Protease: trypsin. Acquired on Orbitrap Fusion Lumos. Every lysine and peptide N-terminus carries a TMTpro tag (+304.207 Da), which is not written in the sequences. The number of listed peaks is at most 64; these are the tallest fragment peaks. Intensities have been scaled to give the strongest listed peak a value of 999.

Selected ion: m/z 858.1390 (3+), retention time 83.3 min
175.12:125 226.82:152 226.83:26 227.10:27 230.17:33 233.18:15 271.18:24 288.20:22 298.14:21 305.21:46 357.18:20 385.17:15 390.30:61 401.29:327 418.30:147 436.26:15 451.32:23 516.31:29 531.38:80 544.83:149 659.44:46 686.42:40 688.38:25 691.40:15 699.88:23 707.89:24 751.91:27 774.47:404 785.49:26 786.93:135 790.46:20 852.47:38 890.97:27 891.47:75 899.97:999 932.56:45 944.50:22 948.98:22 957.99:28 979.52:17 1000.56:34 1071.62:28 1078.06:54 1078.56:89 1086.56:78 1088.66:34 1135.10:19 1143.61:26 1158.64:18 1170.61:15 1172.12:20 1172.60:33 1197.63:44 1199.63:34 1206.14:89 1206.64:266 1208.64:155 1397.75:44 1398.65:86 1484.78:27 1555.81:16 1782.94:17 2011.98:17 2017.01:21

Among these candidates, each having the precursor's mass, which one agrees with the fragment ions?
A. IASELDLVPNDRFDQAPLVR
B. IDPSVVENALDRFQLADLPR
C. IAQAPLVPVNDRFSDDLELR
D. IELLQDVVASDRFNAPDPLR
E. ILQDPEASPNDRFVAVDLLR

E: ILQDPEASPNDRFVAVDLLR. Matched fragment ions of the b and y series: 4 for A, 6 for B, 6 for C, 5 for D and 20 for E.

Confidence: 99%
Interpreted peaks: 899.97 = y16 2+, 774.47 = b4, 401.29 = y3, 544.83 = y9 2+, 418.30 = b1, 786.93 = y14 2+, 175.12 = y1, 1078.56 = y19 2+ iso1, 531.38 = b2, 1086.56 = b17 2+, 891.47 = y16-NH3 2+, 390.30 = a1, 1078.06 = y19 2+, 659.44 = b3, 305.21 = intact tag, 932.56 = y8, 1397.75 = y12-NH3, 686.42 = y6, 852.47 = precursor-NH3 3+, 1088.66 = y9, 1000.56 = b6, 516.31 = y4, 1071.62 = y9-NH3, 890.97 = y16-H2O 2+, 227.10 = int. PE, 785.49 = y7, 707.89 = y12 2+, 271.18 = y2-NH3, 288.20 = y2, 298.14 = int. PEA, 357.18 = int. LQD, 979.52 = b15 2+, 1555.81 = y14-NH3, 385.17 = int. PEAS